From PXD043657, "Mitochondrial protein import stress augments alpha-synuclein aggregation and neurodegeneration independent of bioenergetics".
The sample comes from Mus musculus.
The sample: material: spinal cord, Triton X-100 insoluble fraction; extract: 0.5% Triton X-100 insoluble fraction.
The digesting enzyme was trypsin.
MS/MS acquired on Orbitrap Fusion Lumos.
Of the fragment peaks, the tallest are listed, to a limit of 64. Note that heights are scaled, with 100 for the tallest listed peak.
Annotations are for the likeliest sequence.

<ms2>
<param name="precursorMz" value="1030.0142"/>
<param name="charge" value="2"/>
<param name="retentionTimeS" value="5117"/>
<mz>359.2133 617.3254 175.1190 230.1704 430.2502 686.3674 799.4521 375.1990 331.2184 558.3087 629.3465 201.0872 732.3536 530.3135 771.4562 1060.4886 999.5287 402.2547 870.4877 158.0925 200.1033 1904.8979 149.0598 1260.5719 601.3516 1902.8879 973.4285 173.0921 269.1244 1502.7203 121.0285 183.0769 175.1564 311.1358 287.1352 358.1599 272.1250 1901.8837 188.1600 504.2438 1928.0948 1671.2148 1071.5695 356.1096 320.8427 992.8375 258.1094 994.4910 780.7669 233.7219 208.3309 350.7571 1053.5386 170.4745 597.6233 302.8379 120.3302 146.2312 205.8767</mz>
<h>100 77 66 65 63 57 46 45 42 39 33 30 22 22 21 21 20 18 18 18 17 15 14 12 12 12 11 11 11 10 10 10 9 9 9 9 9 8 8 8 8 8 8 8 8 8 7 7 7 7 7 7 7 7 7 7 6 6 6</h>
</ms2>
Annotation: 158.0925 = y1-NH3; 173.0921 = internal AE-CO; 175.1190 = y1; 183.0769 = internal AE-H2O; 200.1033 = internal AQ; 201.0872 = internal AE; 230.1704 = cleaved tag; 258.1094 = internal QE; 272.1250 = internal AEA; 287.1352 = y2-NH3; 331.2184 = a1; 358.1599 = internal EDL; 359.2133 = b1; 375.1990 = y3; 402.2547 = a2; 430.2502 = b2; 504.2438 = y4; 530.3135 = a3; 558.3087 = b3; 601.3516 = a4; 617.3254 = y5; 629.3465 = b4; 686.3674 = b5; 732.3536 = y6; 771.4562 = a6; 799.4521 = b6; 870.4877 = b7; 999.5287 = b8; 1053.5386 = b9-NH3; 1060.4886 = y9; 1260.5719 = y11
Best candidate: (+229.16)-EAQAGLAEAQEDLEAER
Confidence: secure
Calculated monoisotopic mass: 2058.0068 Da; Precursor mass error: +3.4 ppm; Share of listed intensity explained: 80%; Bond coverage: 13 of 16; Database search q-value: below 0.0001; Source protein: Myosin-14 (Myh14, Q6URW6); Position in protein: 1136-1152; Organism: Mus musculus